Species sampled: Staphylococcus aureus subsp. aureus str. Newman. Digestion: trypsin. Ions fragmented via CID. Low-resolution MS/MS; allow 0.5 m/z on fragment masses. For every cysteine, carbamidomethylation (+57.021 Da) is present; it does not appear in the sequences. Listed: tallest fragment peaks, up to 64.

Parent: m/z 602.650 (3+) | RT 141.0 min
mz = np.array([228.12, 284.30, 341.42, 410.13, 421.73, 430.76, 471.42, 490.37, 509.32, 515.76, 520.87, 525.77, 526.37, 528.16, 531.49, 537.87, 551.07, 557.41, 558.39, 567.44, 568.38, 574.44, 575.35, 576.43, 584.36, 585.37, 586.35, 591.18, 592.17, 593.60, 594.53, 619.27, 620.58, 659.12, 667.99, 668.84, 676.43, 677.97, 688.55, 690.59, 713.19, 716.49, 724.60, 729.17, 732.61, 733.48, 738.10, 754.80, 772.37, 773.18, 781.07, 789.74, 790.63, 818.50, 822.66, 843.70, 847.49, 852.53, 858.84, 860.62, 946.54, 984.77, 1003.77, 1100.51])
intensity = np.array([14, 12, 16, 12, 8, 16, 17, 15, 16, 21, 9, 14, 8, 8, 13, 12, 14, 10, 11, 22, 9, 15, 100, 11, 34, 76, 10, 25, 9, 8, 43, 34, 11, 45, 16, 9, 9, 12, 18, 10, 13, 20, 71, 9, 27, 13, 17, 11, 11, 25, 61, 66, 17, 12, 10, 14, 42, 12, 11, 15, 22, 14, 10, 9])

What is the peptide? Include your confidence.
{"LNIMFPMVATINEFR(+10.01)": "99%"}

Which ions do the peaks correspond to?
228.12 b2; 341.42 b3; 430.76 y7²⁺; 509.32 b9²⁺; 551.07 b10-H2O²⁺; 557.41 y4-H2O; 575.35 y4; 576.43 y4 iso1; 594.53 y10²⁺; 619.27 b5; 659.12 y11-H2O²⁺; 667.99 y11²⁺; 688.55 y5; 716.49 b6; 724.60 y12-H2O²⁺; 729.17 b13-H2O²⁺; 738.10 b13²⁺; 789.74 y13²⁺ or y6; 860.62 y7; 946.54 b8

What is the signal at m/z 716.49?
The ion at m/z 716.49 is b6, corresponding to the first 6 residues (LNIMFP), charge 1+.

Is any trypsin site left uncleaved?
There are none.